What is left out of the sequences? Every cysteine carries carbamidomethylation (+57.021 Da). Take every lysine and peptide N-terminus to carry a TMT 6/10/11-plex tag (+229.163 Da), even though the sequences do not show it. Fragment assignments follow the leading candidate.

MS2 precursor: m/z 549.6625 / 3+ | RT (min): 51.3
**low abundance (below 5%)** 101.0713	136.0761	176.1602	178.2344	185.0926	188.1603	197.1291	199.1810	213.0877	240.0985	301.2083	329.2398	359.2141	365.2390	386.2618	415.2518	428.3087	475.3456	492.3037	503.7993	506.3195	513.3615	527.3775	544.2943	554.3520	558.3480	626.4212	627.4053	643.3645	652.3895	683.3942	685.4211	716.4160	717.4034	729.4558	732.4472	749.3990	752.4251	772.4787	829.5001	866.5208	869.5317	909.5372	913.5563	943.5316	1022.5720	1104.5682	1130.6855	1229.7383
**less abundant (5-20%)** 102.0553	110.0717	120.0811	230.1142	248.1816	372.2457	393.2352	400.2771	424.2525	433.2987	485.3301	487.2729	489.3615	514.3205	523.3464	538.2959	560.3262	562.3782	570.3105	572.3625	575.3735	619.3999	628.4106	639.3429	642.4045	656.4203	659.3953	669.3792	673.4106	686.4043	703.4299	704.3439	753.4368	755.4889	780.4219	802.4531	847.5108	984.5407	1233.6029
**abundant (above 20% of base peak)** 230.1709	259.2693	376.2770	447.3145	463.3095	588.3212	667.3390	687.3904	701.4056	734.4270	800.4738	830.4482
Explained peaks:
376.28 y1
463.31 y2
562.38 y3
619.40 y4
734.43 y5
847.51 y6
359.21 b1
487.27 b2
588.32 b3
687.39 b4
800.47 b5
913.56 b6
716.42 y5-H2O
717.40 y5-NH3
829.50 y6-H2O
415.25 y6-H2O++
570.31 b3-H2O
669.38 b4-H2O
560.33 a3
659.40 a4
772.48 a5
101.07 imm Q
102.06 imm E
230.17 tag ion
Peptide candidates:
1. EQTVIIN[+0.9840]GVSK	high, 99%
PTMs: deamidation on N7
Chemical formula: C67[13C]8H129N15[15N]2O23
Precursor error: +0.0 ppm
Bonds covered: 10 of 10
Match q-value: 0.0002
Protein: Aspartate aminotransferase (aspB, P53001)
Position in protein: 227-237
Residues the ladder does not order: none

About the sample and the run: Sample source (organism): Bacillus subtilis PY79. Recorded for this sample: strain: PY79; material: mature spores; extract: high pH reversed-phase peptide fraction; fraction: 3. The protein sample was treated with trypsin for digestion. Acquisition was done on Orbitrap Fusion.